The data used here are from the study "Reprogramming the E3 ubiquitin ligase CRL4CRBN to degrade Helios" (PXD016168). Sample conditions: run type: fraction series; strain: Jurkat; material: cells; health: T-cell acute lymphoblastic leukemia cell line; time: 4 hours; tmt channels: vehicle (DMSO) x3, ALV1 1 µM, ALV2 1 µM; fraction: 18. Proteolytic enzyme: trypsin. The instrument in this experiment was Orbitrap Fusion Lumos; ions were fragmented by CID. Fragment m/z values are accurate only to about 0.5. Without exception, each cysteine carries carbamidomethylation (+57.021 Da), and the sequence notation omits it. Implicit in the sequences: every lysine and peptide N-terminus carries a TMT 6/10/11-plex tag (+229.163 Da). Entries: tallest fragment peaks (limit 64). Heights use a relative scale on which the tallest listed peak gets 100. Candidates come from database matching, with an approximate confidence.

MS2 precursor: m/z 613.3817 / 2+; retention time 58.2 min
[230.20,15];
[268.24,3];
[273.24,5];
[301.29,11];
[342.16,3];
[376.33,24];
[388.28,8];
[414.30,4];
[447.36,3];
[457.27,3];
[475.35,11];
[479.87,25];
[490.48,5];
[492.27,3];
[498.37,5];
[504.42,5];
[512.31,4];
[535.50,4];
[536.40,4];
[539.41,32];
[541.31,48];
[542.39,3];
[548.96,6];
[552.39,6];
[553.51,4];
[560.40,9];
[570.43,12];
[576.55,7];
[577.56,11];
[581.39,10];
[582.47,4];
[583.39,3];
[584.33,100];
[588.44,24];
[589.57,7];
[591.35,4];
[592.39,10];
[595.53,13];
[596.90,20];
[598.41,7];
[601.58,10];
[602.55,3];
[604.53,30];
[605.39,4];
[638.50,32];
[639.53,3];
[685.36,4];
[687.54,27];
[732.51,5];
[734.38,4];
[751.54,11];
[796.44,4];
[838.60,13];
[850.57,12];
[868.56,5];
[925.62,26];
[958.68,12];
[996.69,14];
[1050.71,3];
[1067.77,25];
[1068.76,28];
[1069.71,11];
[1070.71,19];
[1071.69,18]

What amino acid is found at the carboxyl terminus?
Lysine, symbol K.

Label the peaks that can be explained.
376.33 y1+ +K, 539.41 y2+ +Y, 638.50 y3+ +V, 751.54 y4+ +I, 838.60 y5+ +S, 925.62 y6+ +S, 301.29 b1+ +A, 388.28 b2+ +S, 475.35 b3+ +S, 588.44 b4+ +I, 687.54 b5+ +V, 850.57 b6+ +Y, 457.27 b3-H2O+, 570.43 b4-H2O+, 273.24 a1+, 447.36 a3+, 560.40 a4+, 604.53 parent-H2O++, 589.57 b4+ M+1, 639.53 y3+ M+1

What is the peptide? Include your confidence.
ASSIVYK (99%)

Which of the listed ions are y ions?
y1, y2, y3, y4, y5 and y6.

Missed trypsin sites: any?
No missed sites.

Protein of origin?
T-cell surface glycoprotein CD4 (CD4, P01730), residues 207 to 213.

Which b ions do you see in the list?
b1, b2, b3, b4, b5 and b6.